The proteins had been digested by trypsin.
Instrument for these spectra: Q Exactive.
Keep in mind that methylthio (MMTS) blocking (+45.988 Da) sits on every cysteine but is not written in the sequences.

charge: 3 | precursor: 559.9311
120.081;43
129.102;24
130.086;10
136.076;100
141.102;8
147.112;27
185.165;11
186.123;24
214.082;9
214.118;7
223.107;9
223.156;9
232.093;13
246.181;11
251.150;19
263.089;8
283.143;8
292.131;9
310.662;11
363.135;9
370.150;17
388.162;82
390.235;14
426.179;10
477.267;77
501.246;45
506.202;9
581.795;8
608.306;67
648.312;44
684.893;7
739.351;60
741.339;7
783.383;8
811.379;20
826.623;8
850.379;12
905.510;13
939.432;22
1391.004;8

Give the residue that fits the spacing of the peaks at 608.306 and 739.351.
gap=131.045; residue=methionine (M); residue mass=131.040

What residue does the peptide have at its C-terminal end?
Lysine (K)

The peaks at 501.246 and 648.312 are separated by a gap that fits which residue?
The residue matching the gap of 147.066 is phenylalanine (F), residue mass 147.068.

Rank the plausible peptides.
SYHIFYQMMSGSVK
Conf.: confident, 99%

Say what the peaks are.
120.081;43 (imm F)
129.102;24 (y1-H2O)
130.086;10 (y1-NH3)
136.076;100 (imm Y)
141.102;8 (unknown)
147.112;27 (y1)
185.165;11 (unknown)
186.123;24 (unknown)
214.082;9 (int(SGS-H2O))
214.118;7 (unknown)
223.107;9 (a2)
223.156;9 (int(HI-CO))
232.093;13 (int(SGS))
246.181;11 (y2)
251.150;19 (int(HI))
263.089;8 (int(MM))
283.143;8 (unknown)
292.131;9 (int(YQ))
310.662;11 (unknown)
363.135;9 (int(MSGS))
370.150;17 (b3-H2O)
388.162;82 (b3)
390.235;14 (y4)
426.179;10 (unknown)
477.267;77 (y5)
501.246;45 (b4)
506.202;9 (unknown)
581.795;8 (unknown)
608.306;67 (y6)
648.312;44 (b5)
684.893;7 (unknown)
739.351;60 (y7)
741.339;7 (unknown)
783.383;8 (a6)
811.379;20 (b6)
826.623;8 (unknown)
850.379;12 (y8-NH3)
905.510;13 (unknown)
939.432;22 (b7)
1391.004;8 (unknown)

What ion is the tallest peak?
Assignment for m/z 136.076: imm Y, i.e. the immonium ion of tyrosine.

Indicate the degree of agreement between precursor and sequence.
Calculated m/z 559.9303 implies an error of +1.4 ppm.